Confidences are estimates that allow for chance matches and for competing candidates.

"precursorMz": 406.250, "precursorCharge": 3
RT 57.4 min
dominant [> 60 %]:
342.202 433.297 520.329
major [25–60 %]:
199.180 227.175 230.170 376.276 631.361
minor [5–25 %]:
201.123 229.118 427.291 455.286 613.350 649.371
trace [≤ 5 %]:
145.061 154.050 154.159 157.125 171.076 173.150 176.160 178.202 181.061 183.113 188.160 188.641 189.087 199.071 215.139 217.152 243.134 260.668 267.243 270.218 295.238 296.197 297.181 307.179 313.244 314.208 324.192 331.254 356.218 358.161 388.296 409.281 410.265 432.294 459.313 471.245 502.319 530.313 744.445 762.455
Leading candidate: ILDLIESGK[TMT6plex] - confident, 99%
PTMs: a TMT 6/10/11-plex tag on K9 | Chemical formula: C52[13C]4H98N11[15N]O17 | Share of listed intensity explained: 88% | Bond coverage: 7 of 8 | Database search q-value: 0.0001 | From protein: Aldehyde dehydrogenase 1A1 (Aldh1a1, P24549) | Species: Mus musculus
Ion assignments: b3 342.202, y2 433.297, y3 520.329, y1 376.276, a2 199.180, b2 227.175, y4-H2O 631.361, cleaved tag 230.170, internal-LD 229.118, internal-LD-CO 201.123, y4 649.371, a4 427.291, b4 455.286, y3-H2O 502.319, internal-IE 243.134, internal-IE-CO 215.139, y5-H2O 744.445, internal-SG 145.061, a3 314.208, y1++ 188.641, b3-H2O 324.192, y2++ 217.152, internal-DLIE 471.245, y5 762.455, y3++ 260.668, internal-LIE 356.218

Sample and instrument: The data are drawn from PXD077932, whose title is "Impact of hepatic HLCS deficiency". Organism: Mus musculus. Sample details: run type: fraction series; material: liver; genotype: Hlcs floxed; time: 24 h fasted; tmt mix: eGFP-injected control and iCre-injected Hlcs liver knockout; fraction: 4. Protein cleavage by trypsin. The spectra come from Orbitrap Fusion Lumos, and fragmentation was by HCD.